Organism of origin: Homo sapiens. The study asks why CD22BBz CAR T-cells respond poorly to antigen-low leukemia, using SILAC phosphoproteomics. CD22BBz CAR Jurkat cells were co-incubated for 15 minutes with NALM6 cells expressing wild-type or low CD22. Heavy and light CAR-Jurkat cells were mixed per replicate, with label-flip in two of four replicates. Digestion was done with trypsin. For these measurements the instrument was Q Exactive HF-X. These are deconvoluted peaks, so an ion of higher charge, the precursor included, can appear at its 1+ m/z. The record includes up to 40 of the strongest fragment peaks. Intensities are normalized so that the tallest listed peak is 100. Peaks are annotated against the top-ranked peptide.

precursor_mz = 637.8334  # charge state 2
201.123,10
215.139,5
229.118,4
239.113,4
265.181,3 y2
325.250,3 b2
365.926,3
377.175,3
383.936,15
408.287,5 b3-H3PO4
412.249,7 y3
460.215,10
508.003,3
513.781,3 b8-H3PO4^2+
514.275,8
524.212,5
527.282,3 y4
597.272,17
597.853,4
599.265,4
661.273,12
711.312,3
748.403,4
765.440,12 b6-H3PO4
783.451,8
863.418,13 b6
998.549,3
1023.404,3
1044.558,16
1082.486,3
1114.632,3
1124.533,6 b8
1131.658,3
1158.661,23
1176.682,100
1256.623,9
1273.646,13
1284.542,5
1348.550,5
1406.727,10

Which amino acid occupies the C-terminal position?
Lysine [K].

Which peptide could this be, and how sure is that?
R[Label:13C(6)]R[Label:13C(6)]T[Phospho]IEDFNK[Label:2H(4)] [almost certain, 99%]

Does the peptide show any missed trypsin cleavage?
Missed sites: 0.

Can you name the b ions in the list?
b2, b6 and b8.

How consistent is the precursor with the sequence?
Expected m/z 637.8333; deviation +0.1 ppm.

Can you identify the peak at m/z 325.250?
m/z 325.250 = b2; the first 2 residues (RR), charge 1+.